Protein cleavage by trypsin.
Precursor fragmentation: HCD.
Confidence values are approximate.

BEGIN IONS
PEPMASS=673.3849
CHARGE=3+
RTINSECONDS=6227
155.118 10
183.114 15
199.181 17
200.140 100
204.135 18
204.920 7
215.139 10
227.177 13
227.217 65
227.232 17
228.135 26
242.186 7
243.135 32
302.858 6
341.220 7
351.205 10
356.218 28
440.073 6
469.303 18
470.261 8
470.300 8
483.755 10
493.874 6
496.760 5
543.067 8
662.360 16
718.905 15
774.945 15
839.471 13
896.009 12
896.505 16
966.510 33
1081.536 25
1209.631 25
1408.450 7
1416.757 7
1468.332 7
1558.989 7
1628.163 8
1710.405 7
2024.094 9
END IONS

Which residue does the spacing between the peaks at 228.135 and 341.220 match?
The distance between the peaks is 113.085, which fits the residue mass of leucine or isoleucine (L/I), 113.084.

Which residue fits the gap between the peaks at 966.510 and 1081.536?
Measured gap 115.026 versus residue mass 115.027: a match to aspartate (D).

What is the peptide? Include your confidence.
NLLEILIKDPDKFQFGK, almost certain, 99%

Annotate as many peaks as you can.
204.14: y2, 351.21: y3, 966.51: y8, 483.76: y8^2, 1081.54: y9, 1209.63: y10, 774.95: y13^2, 839.47: y14^2, 896.01: y15^2, 228.14: b2, 341.22: b3, 470.26: b4, 200.14: a2, 199.18: int LL-CO, 215.14: int LE-CO, 227.18: int LL, 242.19: int IK, 243.14: int LE, 356.22: int LLE, 469.30: int LLEI, 470.30: int LIKD, 896.51: y15^2+i